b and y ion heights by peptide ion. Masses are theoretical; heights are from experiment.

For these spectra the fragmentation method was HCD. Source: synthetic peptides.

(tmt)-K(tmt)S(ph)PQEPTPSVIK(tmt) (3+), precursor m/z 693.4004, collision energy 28
294.218 6 b1²⁺
294.718 2 y3²⁺
376.276 42 y1
377.717 69 b2²⁺
386.760 28 y5²⁺
485.810 5 y7²⁺
489.360 30 y2
490.273 23 b4²⁺
550.332 2 y8²⁺
554.794 100 b5²⁺
587.428 4 b1
588.428 11 y3
603.320 2 b6²⁺
614.361 4 y9²⁺
653.844 15 b7²⁺
662.887 13 y10²⁺
772.513 57 y5
873.561 4 y6
970.613 45 y7
1099.656 6 y8
1108.580 5 b5
1324.767 17 y10

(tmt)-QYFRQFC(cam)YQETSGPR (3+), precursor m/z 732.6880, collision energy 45
120.081 100 Imm-F
165.100 10 y3²⁺
175.119 46 y1
272.172 13 y2
329.193 16 y3
358.229 81 b1
412.734 15 b4²⁺
416.225 19 y4
476.764 6 b5²⁺
517.273 31 y5
521.292 62 b2
550.298 13 b6²⁺
630.313 17 b7²⁺
646.315 15 y6
668.361 27 b3
711.845 8 b8²⁺
774.374 19 y7
775.874 10 b9²⁺
824.462 16 b4
840.396 7 b10²⁺
937.437 22 y8
1097.468 13 y9
1244.536 10 y10
1372.595 8 y11

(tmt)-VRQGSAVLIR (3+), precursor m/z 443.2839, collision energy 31
175.119 82 y1
201.147 2 y3²⁺
243.174 28 b2²⁺
250.681 3 y4²⁺
286.200 1 y5²⁺
288.203 11 y2
307.203 6 b3²⁺
329.239 4 b1
335.714 4 b4²⁺
379.230 5 b5²⁺
401.287 32 y3
414.748 14 b6²⁺
464.282 66 b7²⁺
485.340 6 b2
500.355 22 y4
520.824 100 b8²⁺
571.393 17 y5
577.366 24 b9²⁺
658.425 5 y6
715.446 8 y7
828.489 1 b6
843.505 5 y8
927.557 4 b7
1040.641 5 b8

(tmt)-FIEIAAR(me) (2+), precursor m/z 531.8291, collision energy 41
189.135 100 y1
260.172 5 y2
331.209 7 y3
377.239 44 b1
444.293 28 y4
490.323 25 b2
573.336 14 y5
619.365 90 b3
686.420 19 y6
732.449 37 b4
803.486 25 b5
874.524 6 b6

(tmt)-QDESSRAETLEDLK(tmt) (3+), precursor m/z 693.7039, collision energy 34
358.229 18 b1
376.276 42 y1
466.735 15 b6²⁺
473.256 54 b2
489.360 100 y2
502.254 5 b7²⁺
566.775 16 b8²⁺
602.298 19 b3
604.387 34 y3
617.299 4 b9²⁺
673.841 5 b10²⁺
689.330 12 b4
733.429 32 y4
738.362 12 b11²⁺
739.407 13 y11²⁺
776.362 9 b5
795.876 58 b12²⁺
803.928 19 y12²⁺
846.513 12 y5
861.441 13 y13²⁺
947.561 13 y6
1147.641 3 y8

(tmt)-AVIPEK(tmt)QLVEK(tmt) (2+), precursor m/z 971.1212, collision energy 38
301.207 49 b1
376.276 42 y1
400.276 100 b2
505.318 15 y2
513.360 64 b3
601.897 4 y6²⁺
604.387 10 y3
612.889 8 b7²⁺
669.431 7 b8²⁺
714.945 44 y8²⁺
717.471 11 y4
718.966 6 b9²⁺
739.455 5 b5
771.487 11 y9²⁺
783.487 5 b10²⁺
845.529 7 y5
1096.713 5 b6
1202.787 7 y6
1224.772 6 b7
1337.856 4 b8
1428.883 41 y8
1436.924 6 b9
1541.967 6 y9
1641.035 3 y10

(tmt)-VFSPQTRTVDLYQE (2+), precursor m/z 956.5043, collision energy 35
276.119 5 y2
329.239 41 b1
439.182 3 y3
476.307 22 b2
523.303 6 b7²⁺
563.339 23 b3
573.827 4 b8²⁺
623.361 4 b9²⁺
680.875 100 b10²⁺
737.417 16 b11²⁺
788.450 10 b5
818.948 18 b12²⁺
882.978 22 b13²⁺
889.498 5 b6
1023.511 2 y8
1124.558 3 y9
1245.715 1 b9
1252.617 1 y10
1349.670 20 y11
1360.742 9 b10
1436.702 14 y12
1473.826 3 b11
1583.770 26 y13
1636.890 3 b12

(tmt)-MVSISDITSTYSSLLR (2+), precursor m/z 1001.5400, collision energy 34
175.119 38 y1
288.203 4 y2
361.211 100 b1
401.287 4 y3
460.279 58 b2
547.311 56 b3
575.351 7 y5
660.395 28 b4
738.414 8 y6
747.427 14 b5
821.438 2 y15²⁺
839.462 8 y7
862.454 80 b6
926.494 13 y8
975.538 24 b7
1027.542 23 y9
1076.586 16 b8
1140.626 71 y10
1163.618 6 b9
1255.653 18 y11
1264.666 5 b10
1342.685 52 y12
1427.729 2 b11
1455.769 17 y13
1514.761 3 b12
1542.801 52 y14
1601.793 2 b13
1641.869 33 y15
1714.877 2 b14
1827.961 8 b15

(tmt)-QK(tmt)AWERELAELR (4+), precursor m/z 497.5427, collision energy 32
175.119 15 y1
244.645 2 y4²⁺
288.203 56 y2
358.247 5 b2²⁺
393.766 9 b3²⁺
417.246 4 y3
419.920 10 b6³⁺
443.759 9 y7²⁺
462.935 4 b7³⁺
486.805 15 b4²⁺
488.283 11 y4
500.629 3 b8³⁺
524.308 10 b9³⁺
543.981 3 y11³⁺
551.326 14 b5²⁺
567.323 100 b10³⁺
601.367 9 y5
605.017 15 b11³⁺
636.838 4 y10²⁺
730.409 6 y6
785.959 2 b9²⁺
850.480 7 b10²⁺

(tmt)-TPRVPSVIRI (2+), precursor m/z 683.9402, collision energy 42
132.102 6 y1
288.203 20 y2
331.218 52 b1
434.266 17 b6²⁺
470.309 16 y8²⁺
483.800 12 b7²⁺
518.835 15 y9²⁺
540.342 20 b8²⁺
584.372 15 b3
618.393 64 b9²⁺
684.440 100 y6
783.509 13 y7
966.593 14 b7
1036.663 19 y9
1079.677 17 b8

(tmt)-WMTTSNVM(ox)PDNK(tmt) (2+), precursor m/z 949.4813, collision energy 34
376.276 30 y1
416.250 49 b1
490.319 100 y2
547.290 32 b2
605.346 5 y3
648.338 22 b3
702.398 74 y4
749.385 15 b4
836.417 11 b5
849.434 6 y5
948.502 2 y6
950.460 29 b6
1049.529 29 b7
1062.545 2 y7
1149.577 2 y8
1196.564 6 b8
1250.625 2 y9
1408.644 2 b10

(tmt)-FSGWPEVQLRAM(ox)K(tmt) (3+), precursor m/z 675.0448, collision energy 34
376.276 40 y1
377.239 36 b1
464.271 22 b2
521.292 48 b3
523.311 4 y2
545.834 8 y7²⁺
594.348 8 y3
658.882 6 y9²⁺
707.371 100 b4
715.393 16 b10²⁺
750.912 4 b11²⁺
780.432 4 y11²⁺
823.948 14 y12²⁺
824.429 6 b12²⁺
933.467 72 b6
1032.535 18 b7
1160.594 16 b8
1273.678 10 b9
1316.756 8 y9
1429.779 4 b10
1646.889 18 y12
1647.851 18 b12

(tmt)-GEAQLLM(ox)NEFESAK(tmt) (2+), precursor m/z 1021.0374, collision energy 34
287.192 16 b1
376.276 75 y1
416.234 57 b2
447.313 37 y2
487.271 43 b3
534.345 69 y3
615.330 100 b4
663.387 25 y4
728.414 79 b5
810.456 28 y5
841.498 57 b6
939.498 12 y6
1053.541 19 y7
1102.576 1 b8
1200.577 4 y8
1231.619 3 b9
1313.661 3 y9
1426.745 1 y10